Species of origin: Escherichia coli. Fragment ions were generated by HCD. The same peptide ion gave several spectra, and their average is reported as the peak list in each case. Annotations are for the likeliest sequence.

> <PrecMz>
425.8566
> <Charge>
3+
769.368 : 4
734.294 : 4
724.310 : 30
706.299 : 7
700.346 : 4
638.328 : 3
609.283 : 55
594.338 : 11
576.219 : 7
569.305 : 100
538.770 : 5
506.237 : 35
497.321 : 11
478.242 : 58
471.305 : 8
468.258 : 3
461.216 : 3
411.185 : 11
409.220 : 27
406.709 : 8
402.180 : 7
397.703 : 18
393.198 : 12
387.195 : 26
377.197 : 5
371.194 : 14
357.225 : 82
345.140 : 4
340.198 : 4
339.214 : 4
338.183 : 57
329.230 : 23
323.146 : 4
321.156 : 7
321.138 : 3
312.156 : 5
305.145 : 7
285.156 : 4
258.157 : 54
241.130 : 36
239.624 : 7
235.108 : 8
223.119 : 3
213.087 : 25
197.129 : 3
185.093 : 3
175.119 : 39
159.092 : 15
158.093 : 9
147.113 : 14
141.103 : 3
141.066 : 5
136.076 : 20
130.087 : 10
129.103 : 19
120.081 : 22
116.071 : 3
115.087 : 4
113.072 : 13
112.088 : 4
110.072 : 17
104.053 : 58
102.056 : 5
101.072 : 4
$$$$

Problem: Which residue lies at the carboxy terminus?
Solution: It is arginine (R).

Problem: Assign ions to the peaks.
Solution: y1 +R (175.119), y2 +Y (338.183), y3 +A (409.220), y4 +S[Phospho] (576.219), b2 +TR (258.157), b3 +V (357.225), b5 +PD (569.305), b5(2+) (285.156), b6 +M (700.346), y1-17 (158.093), y2-17 (321.156), y4-98 (478.242), y4-98(2+) (239.624), y5-98 (609.283), y5-98(2+) (305.145), y6-98 (724.310), y7-98(2+) (411.185), y9-98(2+) (538.770), b2-17 (241.130), b3-18 (339.214), b3-17 (340.198), b7-98 (769.368), a3 (329.230), parent-98(3+) (393.198), internal PD-28 (185.093), internal VP (197.129), internal PD (213.087), internal AY (235.108), internal VPD (312.156), internal RVPD (468.258), M immonium (104.053), R-17 immonium (112.088), Y immonium (136.076)

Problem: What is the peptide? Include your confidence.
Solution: TRVPDMS[Phospho]AYR
Assignment confidence: firm, 99%

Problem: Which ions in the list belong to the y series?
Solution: y1, y2, y3 and y4.

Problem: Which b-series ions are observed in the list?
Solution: b2, b3, b5 and b6.